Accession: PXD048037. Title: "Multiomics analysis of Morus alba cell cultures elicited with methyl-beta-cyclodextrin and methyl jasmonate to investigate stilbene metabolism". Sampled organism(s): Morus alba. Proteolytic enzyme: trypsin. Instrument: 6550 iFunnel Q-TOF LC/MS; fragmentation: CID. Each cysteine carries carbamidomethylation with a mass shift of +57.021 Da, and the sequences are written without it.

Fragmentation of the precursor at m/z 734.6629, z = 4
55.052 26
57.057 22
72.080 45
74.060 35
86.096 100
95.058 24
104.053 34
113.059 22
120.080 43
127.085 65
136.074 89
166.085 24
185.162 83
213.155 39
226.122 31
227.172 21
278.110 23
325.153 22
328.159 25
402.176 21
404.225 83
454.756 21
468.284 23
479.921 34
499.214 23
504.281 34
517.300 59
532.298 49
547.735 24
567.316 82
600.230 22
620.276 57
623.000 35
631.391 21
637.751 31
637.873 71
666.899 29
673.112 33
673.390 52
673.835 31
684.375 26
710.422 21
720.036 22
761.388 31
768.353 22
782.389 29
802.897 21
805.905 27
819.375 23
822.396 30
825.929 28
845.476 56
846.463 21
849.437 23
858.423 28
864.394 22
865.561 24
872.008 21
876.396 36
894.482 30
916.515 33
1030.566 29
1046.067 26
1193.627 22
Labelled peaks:
- y3, 404.225
- y4, 517.300
- y7, 845.476
- y8, 916.515
- y9, 1030.566
- y10, 1193.627
- b2, 213.155
- b11^2, 637.873
- b12^2, 673.390
- b16^2, 872.008
- b19^2, 1046.067
- a2, 185.162
- imm(V), 72.080
- imm(T), 74.060
- imm(L/I), 86.096
- imm(Y), 136.074
ID: VLPSIIHETLK[Carbamyl]AVVAQYNASQLITQR
Reliability: very weak
Also possible: -
Measured neutral mass: 2934.622 Da